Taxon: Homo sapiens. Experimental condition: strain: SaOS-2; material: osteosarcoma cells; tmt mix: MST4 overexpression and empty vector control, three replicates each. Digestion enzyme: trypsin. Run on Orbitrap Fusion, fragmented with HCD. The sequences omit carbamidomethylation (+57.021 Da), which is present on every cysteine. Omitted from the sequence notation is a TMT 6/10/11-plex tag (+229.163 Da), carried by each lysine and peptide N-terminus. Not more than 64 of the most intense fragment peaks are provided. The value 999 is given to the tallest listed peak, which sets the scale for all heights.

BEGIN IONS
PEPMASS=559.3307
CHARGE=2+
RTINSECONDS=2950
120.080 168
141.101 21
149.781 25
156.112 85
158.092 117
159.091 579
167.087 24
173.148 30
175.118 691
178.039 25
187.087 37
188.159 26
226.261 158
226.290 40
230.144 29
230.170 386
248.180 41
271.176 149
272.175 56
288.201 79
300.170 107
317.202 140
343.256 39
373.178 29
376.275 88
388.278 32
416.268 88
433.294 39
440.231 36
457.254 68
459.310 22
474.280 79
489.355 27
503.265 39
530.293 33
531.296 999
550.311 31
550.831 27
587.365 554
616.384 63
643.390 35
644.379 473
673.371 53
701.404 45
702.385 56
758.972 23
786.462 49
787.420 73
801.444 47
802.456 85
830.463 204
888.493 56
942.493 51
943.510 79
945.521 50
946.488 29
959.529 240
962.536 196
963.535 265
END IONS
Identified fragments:
| m/z | ion |
|---|---|
| 158.092 | y1-NH3 |
| 159.091 | imm. W |
| 175.118 | y1 |
| 230.170 | whole tag |
| 271.176 | y2-NH3 |
| 272.175 | int IW-CO |
| 288.201 | y2 |
| 300.170 | int IW |
| 317.202 | b1 |
| 388.278 | a2 |
| 416.268 | b2 |
| 457.254 | y3-NH3 |
| 474.280 | y3 |
| 531.296 | b3 |
| 587.365 | y4 |
| 616.384 | a4 |
| 644.379 | b4 |
| 702.385 | y5 |
| 830.463 | b5 |
Peptide call: SVDIWLR
Est. probability: 0.99
PTMs: only the fixed ones
Chemical formula: C49[13C]4H85N12[15N]O13
Organism: Homo sapiens
Neutral mass: 1116.647 Da
Order not fixed by the main ion series: none